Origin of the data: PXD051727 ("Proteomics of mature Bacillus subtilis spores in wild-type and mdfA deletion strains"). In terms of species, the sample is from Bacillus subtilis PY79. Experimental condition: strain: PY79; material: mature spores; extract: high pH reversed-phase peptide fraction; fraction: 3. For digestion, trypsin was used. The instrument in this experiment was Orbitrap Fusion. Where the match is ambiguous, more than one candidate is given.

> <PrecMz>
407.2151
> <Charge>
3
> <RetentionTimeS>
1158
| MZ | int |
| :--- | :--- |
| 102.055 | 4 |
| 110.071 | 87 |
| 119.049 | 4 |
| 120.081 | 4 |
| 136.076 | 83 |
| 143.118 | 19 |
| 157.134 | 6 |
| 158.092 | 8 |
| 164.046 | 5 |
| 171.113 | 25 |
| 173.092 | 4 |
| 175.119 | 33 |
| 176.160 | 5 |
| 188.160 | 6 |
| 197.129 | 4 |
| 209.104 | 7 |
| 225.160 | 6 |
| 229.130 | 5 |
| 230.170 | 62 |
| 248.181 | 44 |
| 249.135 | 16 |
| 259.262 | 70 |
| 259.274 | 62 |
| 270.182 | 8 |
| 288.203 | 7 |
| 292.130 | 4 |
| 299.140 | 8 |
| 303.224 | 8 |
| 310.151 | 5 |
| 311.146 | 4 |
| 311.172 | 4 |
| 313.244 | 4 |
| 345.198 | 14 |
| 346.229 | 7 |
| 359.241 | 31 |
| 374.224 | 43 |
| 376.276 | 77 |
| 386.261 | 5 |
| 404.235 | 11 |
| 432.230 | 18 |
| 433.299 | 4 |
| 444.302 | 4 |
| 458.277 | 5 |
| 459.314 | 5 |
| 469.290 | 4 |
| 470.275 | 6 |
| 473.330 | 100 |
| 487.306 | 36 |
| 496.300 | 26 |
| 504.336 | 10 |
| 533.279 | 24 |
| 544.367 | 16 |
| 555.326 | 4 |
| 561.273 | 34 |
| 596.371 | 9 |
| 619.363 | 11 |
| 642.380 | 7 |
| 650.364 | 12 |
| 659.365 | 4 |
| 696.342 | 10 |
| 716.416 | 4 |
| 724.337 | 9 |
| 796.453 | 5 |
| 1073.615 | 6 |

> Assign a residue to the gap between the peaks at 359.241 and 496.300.
The gap amounts to 137.059; the matching residue is histidine (H) at residue mass 137.059.

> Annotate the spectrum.
110.071 imm. H; 136.076 imm. Y; 230.170 cleaved tag; 561.273 b3; 175.119 y1; 359.241 y3; 496.300 y4; 533.279 a3; 432.230 b2; 345.198 b1; 404.235 a2; 696.342 a4; 724.337 b4; 158.092 y1-NH3; 288.203 y2; 659.365 y5; 102.055 imm. E

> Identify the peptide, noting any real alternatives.
[+229.1629]-N[+0.9840]SEYHALR (prob. 99%)